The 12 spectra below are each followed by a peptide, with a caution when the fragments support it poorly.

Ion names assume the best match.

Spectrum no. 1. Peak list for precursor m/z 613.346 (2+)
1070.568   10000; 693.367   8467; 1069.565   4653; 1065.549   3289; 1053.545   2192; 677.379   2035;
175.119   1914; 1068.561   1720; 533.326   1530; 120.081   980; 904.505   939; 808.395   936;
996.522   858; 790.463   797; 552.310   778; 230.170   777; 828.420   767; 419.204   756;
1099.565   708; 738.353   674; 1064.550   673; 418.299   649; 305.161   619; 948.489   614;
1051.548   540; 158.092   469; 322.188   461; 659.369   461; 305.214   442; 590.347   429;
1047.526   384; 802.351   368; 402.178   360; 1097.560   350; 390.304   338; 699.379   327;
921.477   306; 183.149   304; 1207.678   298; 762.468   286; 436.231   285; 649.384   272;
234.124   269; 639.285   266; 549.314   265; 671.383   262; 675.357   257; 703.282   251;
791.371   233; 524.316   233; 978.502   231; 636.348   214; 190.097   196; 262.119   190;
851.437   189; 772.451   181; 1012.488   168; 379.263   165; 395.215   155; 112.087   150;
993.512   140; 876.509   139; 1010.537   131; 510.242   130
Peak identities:
  693.367 y(6)+
  677.379 b(4)+
  175.119 y(1)+
  533.326 b(2)+
  120.081 imm. F
  904.505 b(6)+
  808.395 y(7)+
  790.463 b(5)+
  419.204 y(3)-NH3+
  418.299 b(1)+
  305.161 y(2)-NH3+
  158.092 y(1)-NH3+
  322.188 y(2)+
  659.369 b(4)-H2O+
  305.214 tag ion
  590.347 b(3)+
  390.304 a(1)+
  762.468 a(5)+
  436.231 y(3)+
  649.384 a(4)+
  549.314 y(4)+
  675.357 y(6)-H2O+
  791.371 y(7)-NH3+
  636.348 y(5)+
  772.451 b(5)-H2O+
  112.087 imm. R-NH3
  876.509 a(6)+
Call: [TMTpro]-LDGSINFR (99%)
Mods: a TMTpro tag on the N-terminus; Specificity: one end was not made by the enzyme

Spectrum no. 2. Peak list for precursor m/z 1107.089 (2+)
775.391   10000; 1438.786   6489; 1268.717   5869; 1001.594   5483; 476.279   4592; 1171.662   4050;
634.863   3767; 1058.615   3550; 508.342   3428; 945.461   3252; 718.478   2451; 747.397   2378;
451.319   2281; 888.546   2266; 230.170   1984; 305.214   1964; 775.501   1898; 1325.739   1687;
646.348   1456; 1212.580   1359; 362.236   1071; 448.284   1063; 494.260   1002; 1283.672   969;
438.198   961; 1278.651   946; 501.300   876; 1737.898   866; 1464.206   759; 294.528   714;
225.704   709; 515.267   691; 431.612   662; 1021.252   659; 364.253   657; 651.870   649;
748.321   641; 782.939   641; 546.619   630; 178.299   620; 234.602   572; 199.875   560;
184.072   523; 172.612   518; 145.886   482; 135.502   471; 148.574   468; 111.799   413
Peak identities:
  775.391 b(5)+
  1438.786 y(12)+
  1268.717 y(10)+
  1001.594 y(7)+
  476.279 b(2)+
  1171.662 y(9)+
  634.863 y(10)++
  1058.615 y(8)+
  508.342 y(2)+
  945.461 b(7)+
  718.478 y(4)+
  747.397 a(5)+
  451.319 y(1)+
  888.546 y(6)+
  305.214 tag ion
  775.501 y(5)+
  1325.739 y(11)+
  646.348 b(4)+
  1212.580 b(10)+
  362.236 b(1)+
  448.284 a(2)+
  494.260 internal P[Oxidation]P[Oxidation]GPI
  438.198 internal P[Oxidation]GPP[Oxidation]G
  1737.898 y(15)+
Call: [TMTpro]-GNP[Oxidation]GEP[Oxidation]GPP[Oxidation]GP[Oxidation]P[Oxidation]GPIGK[TMTpro] (75%)

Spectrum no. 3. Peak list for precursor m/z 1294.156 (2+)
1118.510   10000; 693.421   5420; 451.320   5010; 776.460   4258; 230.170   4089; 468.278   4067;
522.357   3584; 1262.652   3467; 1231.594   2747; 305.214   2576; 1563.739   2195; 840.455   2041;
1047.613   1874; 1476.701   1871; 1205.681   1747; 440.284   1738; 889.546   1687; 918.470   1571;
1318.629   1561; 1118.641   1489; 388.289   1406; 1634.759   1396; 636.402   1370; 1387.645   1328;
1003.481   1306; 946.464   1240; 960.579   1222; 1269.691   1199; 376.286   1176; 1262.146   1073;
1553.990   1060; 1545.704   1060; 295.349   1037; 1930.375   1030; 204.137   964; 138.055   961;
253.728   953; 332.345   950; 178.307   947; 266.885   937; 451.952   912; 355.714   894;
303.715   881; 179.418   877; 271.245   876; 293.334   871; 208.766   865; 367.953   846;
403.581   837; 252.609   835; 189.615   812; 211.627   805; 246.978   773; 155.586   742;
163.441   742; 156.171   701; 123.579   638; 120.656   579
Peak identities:
  1118.510 b(7)+
  693.421 y(4)+
  451.320 y(1)+
  776.460 y(5)-CH4SO+
  468.278 b(1)+
  522.357 y(2)+
  1231.594 b(8)+
  305.214 tag ion
  1563.739 b(12)+
  840.455 y(5)+
  1047.613 y(8)-CH4SO+
  1476.701 b(11)+
  1205.681 y(10)-CH4SO+
  440.284 a(1)+
  889.546 y(6)-CH4SO+
  918.470 a(5)+
  1318.629 b(9)+
  1634.759 b(13)+
  636.402 y(3)+
  1387.645 b(10)-H2O+
  1003.481 b(6)+
  946.464 b(5)+
  960.579 y(7)-CH4SO+
  1269.691 y(10)+
  1545.704 b(12)-H2O+
Call: [TMTpro]-YFD[Dehydrated]SFGDLSSASAIM[Oxidation]GNAK[TMTpro] (55%) or [TMTpro]-YFDS[Dehydrated]FGDLSSASAIM[Oxidation]GNAK[TMTpro] (30%)

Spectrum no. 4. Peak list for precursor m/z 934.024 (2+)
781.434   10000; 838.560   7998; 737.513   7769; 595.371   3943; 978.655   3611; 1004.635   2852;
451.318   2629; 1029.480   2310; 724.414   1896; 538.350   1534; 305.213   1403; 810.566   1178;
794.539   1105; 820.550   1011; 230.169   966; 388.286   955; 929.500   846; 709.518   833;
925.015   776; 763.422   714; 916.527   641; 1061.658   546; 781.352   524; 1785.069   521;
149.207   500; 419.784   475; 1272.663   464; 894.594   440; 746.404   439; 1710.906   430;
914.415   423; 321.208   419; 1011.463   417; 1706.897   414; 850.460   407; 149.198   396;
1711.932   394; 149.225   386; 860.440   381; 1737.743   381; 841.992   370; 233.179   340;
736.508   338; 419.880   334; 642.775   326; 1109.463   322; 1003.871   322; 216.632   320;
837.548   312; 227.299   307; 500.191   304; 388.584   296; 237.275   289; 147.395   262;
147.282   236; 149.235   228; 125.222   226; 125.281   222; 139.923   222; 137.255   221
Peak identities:
  781.434 y(5)+
  838.560 b(2)+
  737.513 b(1)+
  595.371 y(3)+
  451.318 y(1)+
  724.414 y(4)+
  538.350 y(2)+
  305.213 tag ion
  810.566 a(2)+
  820.550 b(2)-H2O+
  709.518 a(1)+
  763.422 y(5)-H2O+
Call: [+304.2071]-K[+304.2071]TPC[+45.9877]GEGSK[+304.2071] at M+2 (80%)

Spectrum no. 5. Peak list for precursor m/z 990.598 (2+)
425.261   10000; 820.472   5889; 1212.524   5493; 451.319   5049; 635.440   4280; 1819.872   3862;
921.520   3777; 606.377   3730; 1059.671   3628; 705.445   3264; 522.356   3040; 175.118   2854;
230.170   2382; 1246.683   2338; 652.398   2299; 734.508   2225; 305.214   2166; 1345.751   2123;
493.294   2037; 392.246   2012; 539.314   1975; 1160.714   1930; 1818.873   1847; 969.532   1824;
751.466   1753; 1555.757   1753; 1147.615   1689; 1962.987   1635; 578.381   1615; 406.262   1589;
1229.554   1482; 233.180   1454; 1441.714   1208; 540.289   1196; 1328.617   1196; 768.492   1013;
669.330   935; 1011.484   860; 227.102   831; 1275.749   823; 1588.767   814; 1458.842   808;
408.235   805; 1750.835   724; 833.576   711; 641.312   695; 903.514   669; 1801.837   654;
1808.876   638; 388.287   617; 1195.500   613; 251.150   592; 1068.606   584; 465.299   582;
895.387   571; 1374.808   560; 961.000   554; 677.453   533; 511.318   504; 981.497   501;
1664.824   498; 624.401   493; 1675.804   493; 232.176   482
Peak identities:
  820.472 b(5)+
  451.319 y(1)+
  635.440 y(3)+
  921.520 b(6)+
  606.377 b(3)+
  1059.671 y(7)+
  705.445 b(4)+
  522.356 y(2)+
  1246.683 b(9)+
  734.508 y(4)+
  305.214 tag ion
  1345.751 b(10)+
  493.294 b(2)+
  1160.714 y(8)+
  1147.615 b(8)+
  578.381 a(3)+
  406.262 b(1)+
  227.102 internal PE
  1275.749 y(9)+
  1458.842 b(11)+
  833.576 y(5)+
  903.514 b(6)-H2O+
  465.299 a(2)+
  1374.808 y(10)+
  677.453 a(4)+
Call: [TMTpro]-TSIVDTPEVVLAK[TMTpro] (99%)
Mods: a TMTpro tag on the N-terminus and a TMTpro tag on K13; Specificity: one end was not made by the enzyme

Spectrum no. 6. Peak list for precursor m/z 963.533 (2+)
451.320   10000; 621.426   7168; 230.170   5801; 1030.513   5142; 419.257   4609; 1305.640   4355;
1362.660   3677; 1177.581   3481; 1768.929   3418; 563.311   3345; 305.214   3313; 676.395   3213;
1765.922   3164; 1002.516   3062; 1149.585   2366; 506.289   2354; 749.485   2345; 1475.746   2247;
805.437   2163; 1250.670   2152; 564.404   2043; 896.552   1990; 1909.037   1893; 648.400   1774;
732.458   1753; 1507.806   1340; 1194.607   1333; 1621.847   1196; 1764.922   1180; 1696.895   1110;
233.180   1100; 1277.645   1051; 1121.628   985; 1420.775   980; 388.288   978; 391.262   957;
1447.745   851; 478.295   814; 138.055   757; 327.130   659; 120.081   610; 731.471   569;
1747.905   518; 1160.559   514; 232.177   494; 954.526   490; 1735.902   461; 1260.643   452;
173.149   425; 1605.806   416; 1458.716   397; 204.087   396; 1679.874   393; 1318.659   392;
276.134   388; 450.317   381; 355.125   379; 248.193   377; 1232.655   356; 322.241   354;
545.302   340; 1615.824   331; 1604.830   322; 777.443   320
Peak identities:
  451.320 y(1)+
  621.426 y(3)+
  1030.513 b(8)+
  419.257 b(1)+
  1305.640 b(10)+
  1362.660 b(11)+
  1177.581 b(9)+
  563.311 b(3)+
  305.214 tag ion
  676.395 b(4)+
  1002.516 a(8)+
  1149.585 a(9)+
  506.289 b(2)+
  749.485 y(4)+
  1475.746 b(12)+
  805.437 b(5)+
  1250.670 y(9)+
  564.404 y(2)+
  896.552 y(5)+
  648.400 a(4)+
  732.458 y(4)-NH3+
  1507.806 y(12)+
  1277.645 a(10)+
  1121.628 y(8)+
  1420.775 y(11)+
  391.262 a(1)+
  1447.745 a(12)+
  478.295 a(2)+
  120.081 imm. F
  731.471 y(4)-H2O+
  1160.559 b(9)-NH3+
  954.526 prec-H2O++
  1458.716 b(12)-NH3+
  276.134 internal FQ
  355.125 internal EN[Ammonia-loss]GA
  1232.655 y(9)-H2O+
  545.302 b(3)-H2O+
  777.443 a(5)+
Call: [TMTpro]-NSGIEN[Ammonia-loss]GAFQGLK[TMTpro] (70%)

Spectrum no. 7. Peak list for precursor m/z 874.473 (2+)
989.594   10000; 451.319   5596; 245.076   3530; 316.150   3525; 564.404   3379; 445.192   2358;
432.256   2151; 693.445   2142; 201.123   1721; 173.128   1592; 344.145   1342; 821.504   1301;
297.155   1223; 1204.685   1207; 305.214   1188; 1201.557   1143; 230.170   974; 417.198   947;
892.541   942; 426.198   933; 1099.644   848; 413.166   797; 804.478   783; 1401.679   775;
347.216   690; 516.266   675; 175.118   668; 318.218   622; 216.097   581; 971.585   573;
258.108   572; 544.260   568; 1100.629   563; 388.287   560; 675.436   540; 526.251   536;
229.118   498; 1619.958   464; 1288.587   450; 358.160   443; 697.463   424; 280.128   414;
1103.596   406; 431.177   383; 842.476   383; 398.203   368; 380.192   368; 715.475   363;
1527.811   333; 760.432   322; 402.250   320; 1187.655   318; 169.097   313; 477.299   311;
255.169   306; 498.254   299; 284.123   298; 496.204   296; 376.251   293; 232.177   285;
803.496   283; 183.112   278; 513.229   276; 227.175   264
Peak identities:
  989.594 y(6)+
  451.319 y(1)+
  245.076 internal DE
  316.150 b(3)+
  564.404 y(2)+
  445.192 b(4)+
  693.445 y(3)+
  201.123 b(2)+
  173.128 a(2)+
  344.145 internal DEV
  821.504 y(4)+
  297.155 internal QPA
  1204.685 y(8)+
  305.214 tag ion
  417.198 a(4)+
  892.541 y(5)+
  426.198 internal PAQE
  1099.644 y(7)-H2O+
  804.478 y(4)-NH3+
  516.266 a(5)+
  216.097 internal SQ
  971.585 y(6)-H2O+
  258.108 internal QE
  544.260 b(5)+
  1100.629 y(7)-NH3+
  675.436 y(3)-H2O+
  526.251 b(5)-H2O+
  229.118 internal LD
  358.160 internal LDE
  431.177 internal DEVS
  1187.655 y(8)-NH3+
  169.097 internal PA
  803.496 y(4)-H2O+
  183.112 b(2)-H2O+
Call: SLDEVSQPAQELK[TMTpro] (99%)
Mods: a TMTpro tag on K13

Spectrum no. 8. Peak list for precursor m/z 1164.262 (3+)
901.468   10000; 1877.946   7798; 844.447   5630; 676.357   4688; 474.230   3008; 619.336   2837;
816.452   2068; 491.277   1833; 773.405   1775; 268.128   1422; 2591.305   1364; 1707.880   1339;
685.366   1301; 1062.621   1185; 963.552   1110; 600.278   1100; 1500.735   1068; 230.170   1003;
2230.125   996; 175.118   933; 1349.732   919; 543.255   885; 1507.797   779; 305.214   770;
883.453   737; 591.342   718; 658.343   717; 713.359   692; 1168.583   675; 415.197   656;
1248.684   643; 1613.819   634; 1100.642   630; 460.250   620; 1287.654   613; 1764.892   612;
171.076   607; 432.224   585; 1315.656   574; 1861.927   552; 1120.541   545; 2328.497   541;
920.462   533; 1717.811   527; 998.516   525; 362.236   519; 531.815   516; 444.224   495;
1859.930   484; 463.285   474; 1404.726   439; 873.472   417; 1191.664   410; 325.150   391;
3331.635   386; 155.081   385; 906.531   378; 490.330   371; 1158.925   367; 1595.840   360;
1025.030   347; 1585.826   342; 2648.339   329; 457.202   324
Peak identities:
  901.468 b(7)+
  1877.946 y(16)+
  844.447 b(6)+
  676.357 b(4)+
  474.230 y(4)+
  619.336 b(3)+
  816.452 a(6)+
  491.277 b(2)+
  773.405 b(5)+
  268.128 internal GPP[Oxidation]
  1707.880 y(14)+
  1062.621 y(7)+
  963.552 y(6)+
  600.278 internal PP[Oxidation]GFQG
  1500.735 b(13)+
  175.118 y(1)+
  1349.732 y(10)+
  543.255 internal PP[Oxidation]GFQ
  1507.797 y(12)+
  305.214 tag ion
  883.453 b(7)-H2O+
  591.342 a(3)+
  658.343 b(4)-H2O+
  1168.583 b(10)+
  415.197 internal PP[Oxidation]GF
  1248.684 y(9)+
  1613.819 b(14)+
  1287.654 a(11)+
  1764.892 y(15)+
  171.076 internal P[Oxidation]G
  1315.656 b(11)+
  998.516 b(8)+
  362.236 b(1)+
  531.815 y(7)++
  1859.930 y(16)-H2O+
  463.285 a(2)+
  873.472 a(7)+
  1191.664 y(8)+
  325.150 internal GPP[Oxidation]G
  155.081 internal GP
  906.531 y(5)+
  490.330 internal GK[TMTpro]
  1585.826 a(14)+
  457.202 y(4)-NH3+
Call: [TMTpro]-GEQGPAGPP[Oxidation]GFQGLP[Oxidation]GP[Oxidation]SGTTGEVGK[TMTpro]P[Oxidation]GER (75%)

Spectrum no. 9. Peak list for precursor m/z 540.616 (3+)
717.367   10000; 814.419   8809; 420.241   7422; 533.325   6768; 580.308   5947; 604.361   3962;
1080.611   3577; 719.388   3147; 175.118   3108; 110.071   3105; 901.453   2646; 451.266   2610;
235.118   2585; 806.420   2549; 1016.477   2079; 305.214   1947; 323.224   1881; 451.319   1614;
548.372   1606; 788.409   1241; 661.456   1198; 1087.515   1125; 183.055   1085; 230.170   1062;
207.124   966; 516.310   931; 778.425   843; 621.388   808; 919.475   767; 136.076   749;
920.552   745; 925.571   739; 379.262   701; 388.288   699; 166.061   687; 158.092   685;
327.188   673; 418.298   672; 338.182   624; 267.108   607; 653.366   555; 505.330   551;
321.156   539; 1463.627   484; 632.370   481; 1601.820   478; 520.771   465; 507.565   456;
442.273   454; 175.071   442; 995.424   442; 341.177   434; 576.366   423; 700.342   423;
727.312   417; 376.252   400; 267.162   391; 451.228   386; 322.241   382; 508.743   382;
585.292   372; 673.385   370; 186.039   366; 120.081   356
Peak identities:
  717.367 y(5)+
  814.419 y(6)+
  420.241 b(1)+
  533.325 b(2)+
  580.308 y(4)+
  604.361 b(3)+
  719.388 b(4)+
  175.118 y(1)+
  110.071 imm. H
  901.453 y(7)+
  451.266 y(3)+
  235.118 internal PH
  806.420 b(5)+
  1016.477 y(8)+
  305.214 tag ion
  788.409 b(5)-H2O+
  1087.515 y(9)+
  207.124 internal PH-CO
  778.425 a(5)+
  136.076 imm. Y
  158.092 y(1)-NH3+
  338.182 y(2)+
  267.108 internal HE
  505.330 a(2)+
  321.156 y(2)-NH3+
  520.771 b(7)++
  576.366 a(3)+
  700.342 y(5)-NH3+
  451.228 y(7)++
  508.743 y(8)++
  585.292 b(8)++
Call: [TMTpro]-DIAN[Deamidated]SPHELYR (99%)
Mods: a TMTpro tag on the N-terminus and deamidation on N4

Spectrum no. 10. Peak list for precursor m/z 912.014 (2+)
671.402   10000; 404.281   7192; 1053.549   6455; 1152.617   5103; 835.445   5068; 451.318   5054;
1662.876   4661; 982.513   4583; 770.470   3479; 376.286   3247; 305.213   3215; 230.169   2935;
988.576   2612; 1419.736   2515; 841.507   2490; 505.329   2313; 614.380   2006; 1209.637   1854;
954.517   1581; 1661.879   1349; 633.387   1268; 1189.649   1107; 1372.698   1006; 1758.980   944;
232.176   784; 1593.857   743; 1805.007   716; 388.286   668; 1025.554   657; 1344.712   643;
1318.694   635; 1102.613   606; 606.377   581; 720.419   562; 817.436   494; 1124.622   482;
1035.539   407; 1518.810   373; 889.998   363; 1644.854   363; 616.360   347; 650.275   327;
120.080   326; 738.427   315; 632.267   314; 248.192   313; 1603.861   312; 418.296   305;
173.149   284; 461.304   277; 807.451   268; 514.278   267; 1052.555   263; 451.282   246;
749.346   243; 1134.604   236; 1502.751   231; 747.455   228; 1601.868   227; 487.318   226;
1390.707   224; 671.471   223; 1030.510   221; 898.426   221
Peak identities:
  671.402 y(3)+
  404.281 b(1)+
  1053.549 b(7)+
  1152.617 b(8)+
  835.445 b(5)+
  451.318 y(1)+
  982.513 b(6)+
  770.470 y(4)+
  376.286 a(1)+
  305.213 tag ion
  988.576 y(6)+
  1419.736 y(10)+
  841.507 y(5)+
  505.329 b(2)+
  614.380 y(2)+
  1209.637 b(9)+
  954.517 a(6)+
  633.387 b(3)+
  1372.698 b(10)+
  1025.554 a(7)+
  1344.712 a(10)+
  1318.694 y(9)+
  720.419 b(4)+
  817.436 b(5)-H2O+
  1124.622 a(8)+
  1035.539 b(7)-H2O+
  616.360 b(3)-NH3+
  120.080 imm. F
  807.451 a(5)+
  1134.604 b(8)-H2O+
  487.318 b(2)-H2O+
Call: [TMTpro]-VTQSN[Deamidated]FAVGYK[TMTpro] (95%)
Mods: a TMTpro tag on the N-terminus, deamidation on N5 and a TMTpro tag on K11

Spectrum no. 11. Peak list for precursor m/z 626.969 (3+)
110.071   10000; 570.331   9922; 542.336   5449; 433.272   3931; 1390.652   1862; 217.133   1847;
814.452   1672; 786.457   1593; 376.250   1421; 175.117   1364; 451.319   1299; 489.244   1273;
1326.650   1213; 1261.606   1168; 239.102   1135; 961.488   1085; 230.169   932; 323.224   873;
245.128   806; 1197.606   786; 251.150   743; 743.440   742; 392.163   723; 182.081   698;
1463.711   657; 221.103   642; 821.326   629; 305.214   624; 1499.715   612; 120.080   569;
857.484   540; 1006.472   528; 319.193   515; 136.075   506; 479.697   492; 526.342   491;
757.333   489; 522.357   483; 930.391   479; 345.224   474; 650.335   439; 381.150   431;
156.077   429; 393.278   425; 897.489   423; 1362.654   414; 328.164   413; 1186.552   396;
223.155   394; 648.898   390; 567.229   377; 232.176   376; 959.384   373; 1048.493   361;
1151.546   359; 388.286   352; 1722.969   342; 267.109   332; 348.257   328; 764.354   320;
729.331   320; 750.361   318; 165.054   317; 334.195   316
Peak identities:
  110.071 imm. H
  570.331 b(3)+
  542.336 a(3)+
  433.272 b(2)+
  1390.652 b(9)+
  814.452 b(5)+
  786.457 a(5)+
  376.250 b(1)+
  489.244 y(4)+
  1326.650 b(9)-CH4SO+
  1261.606 b(8)+
  239.102 y(2)+
  961.488 b(6)+
  245.128 y(4)++
  1197.606 b(8)-CH4SO+
  251.150 internal HL
  392.163 internal PFM[Oxidation]
  182.081 y(1)+
  1463.711 b(10)-CH4SO+
  821.326 internal PFM[Oxidation]WNE
  305.214 tag ion
  120.080 imm. F
  136.075 imm. Y
  381.150 internal NEH
  897.489 b(6)-CH4SO+
  1362.654 a(9)+
  223.155 internal HL-CO
  567.229 internal WNEH
  267.109 internal EH
  348.257 a(1)+
  764.354 b(10)++
  334.195 b(4)++
Call: [TMTpro]-AGHPFM[Oxidation]WNEHLGY (99%)
Mods: a TMTpro tag on the N-terminus and oxidation on M6; Specificity: one end was not made by the enzyme

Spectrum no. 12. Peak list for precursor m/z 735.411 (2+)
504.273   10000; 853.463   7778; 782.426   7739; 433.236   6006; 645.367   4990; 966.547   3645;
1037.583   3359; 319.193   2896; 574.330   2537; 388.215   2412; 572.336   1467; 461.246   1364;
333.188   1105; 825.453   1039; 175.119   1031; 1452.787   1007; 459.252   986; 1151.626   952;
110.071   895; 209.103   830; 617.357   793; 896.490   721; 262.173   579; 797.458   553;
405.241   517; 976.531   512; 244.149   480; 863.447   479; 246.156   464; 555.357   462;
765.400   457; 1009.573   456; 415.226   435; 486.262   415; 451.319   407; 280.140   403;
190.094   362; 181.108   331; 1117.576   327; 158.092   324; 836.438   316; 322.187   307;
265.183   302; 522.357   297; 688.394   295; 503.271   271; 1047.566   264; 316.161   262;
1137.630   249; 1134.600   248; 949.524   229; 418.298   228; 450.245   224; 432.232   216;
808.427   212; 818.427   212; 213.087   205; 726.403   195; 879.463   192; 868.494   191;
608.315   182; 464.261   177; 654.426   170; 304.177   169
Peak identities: no ion series assigned
Call: not identified

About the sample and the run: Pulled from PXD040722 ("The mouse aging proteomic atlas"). Sampled organism(s): Mus musculus. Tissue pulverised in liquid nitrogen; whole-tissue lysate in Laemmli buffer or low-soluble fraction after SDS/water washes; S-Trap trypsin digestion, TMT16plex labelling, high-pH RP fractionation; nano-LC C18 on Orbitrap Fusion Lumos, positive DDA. Enzyme used for proteolysis: trypsin. The instrument in this experiment was Orbitrap Fusion Lumos.